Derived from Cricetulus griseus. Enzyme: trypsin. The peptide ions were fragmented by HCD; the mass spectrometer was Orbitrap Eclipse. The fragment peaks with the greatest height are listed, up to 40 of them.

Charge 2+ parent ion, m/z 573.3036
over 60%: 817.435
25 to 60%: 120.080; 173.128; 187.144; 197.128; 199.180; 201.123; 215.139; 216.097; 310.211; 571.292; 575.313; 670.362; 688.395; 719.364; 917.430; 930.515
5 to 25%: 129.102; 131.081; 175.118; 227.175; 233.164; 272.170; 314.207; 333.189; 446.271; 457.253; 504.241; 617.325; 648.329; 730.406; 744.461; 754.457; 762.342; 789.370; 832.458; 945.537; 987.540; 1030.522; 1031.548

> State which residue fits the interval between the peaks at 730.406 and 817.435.
The interval measures 87.029 and matches serine (S), residue mass 87.032.

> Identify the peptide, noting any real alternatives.
SAGLSLLAEER
Assignment confidence: highly likely, 90%
Other candidates: none

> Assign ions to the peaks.
a2 (131.081) | y1 (175.118) | b3 (216.097) | LSL internal (314.207) | y8-NH3²⁺ (457.253) | y4 (504.241) | y5 (617.325) | y6 (730.406) | y7 (817.435) | y8 (930.515) | y9 (987.540)
Looks chimeric with: SRVESTEQLIEIASR (3+, m/z 573.31): y3 (333.189) | y4 (446.271) | y5 (575.313) | y6 (688.395) | b7 (789.370) | b8 (917.430)